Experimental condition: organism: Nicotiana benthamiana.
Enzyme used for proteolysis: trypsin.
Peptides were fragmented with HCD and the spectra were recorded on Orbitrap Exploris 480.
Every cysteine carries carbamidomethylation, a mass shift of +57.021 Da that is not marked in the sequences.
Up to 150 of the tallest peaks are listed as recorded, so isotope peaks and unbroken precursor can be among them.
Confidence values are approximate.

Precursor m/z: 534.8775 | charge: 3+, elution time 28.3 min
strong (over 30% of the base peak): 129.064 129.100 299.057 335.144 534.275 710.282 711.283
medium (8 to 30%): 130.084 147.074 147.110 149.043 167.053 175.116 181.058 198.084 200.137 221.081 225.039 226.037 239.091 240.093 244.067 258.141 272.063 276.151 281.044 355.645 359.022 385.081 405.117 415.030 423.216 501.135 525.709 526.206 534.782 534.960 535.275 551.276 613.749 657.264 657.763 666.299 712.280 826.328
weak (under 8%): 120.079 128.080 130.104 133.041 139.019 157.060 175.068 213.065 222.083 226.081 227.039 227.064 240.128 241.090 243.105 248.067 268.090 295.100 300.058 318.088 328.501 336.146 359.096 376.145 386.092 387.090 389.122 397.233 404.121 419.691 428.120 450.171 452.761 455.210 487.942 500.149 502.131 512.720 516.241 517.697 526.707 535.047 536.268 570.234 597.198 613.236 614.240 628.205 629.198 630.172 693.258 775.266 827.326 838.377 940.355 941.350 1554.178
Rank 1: ECSSDDAKPYDCR [confident]
Formula: C62H95N19O27S2
Theoretical neutral mass: 1601.6086 Da
Intensity explained: 30%
Bonds covered: 11 of 12
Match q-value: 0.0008
Order not fixed by the main ion series: E1-C2
Peak labels: 133.041 (imm C(cam)) | 175.116 (y1) | 272.063 (b2-H2O) | 318.088 (internal SDD) | 335.144 (y2) | 336.146 (y2 M+1) | 355.645 (y5^2+) | 359.096 (b3-H2O) | 376.145 (internal PYD) | 389.122 (internal SDDA) | 405.117 (internal SSDD) | 419.691 (y6^2+) | 450.171 (y3) | 455.210 (y7^2+) | 512.720 (y8^2+) | 570.234 (y9^2+) | 613.236 (y4) | 613.749 (y10^2+) | 657.264 (y11^2+) | 657.763 (y11^2+ M+1) | 693.258 (y5-NH3) | 710.282 (y5) | 711.283 (y5 M+1) | 712.280 (y5 M+2) | 838.377 (y6)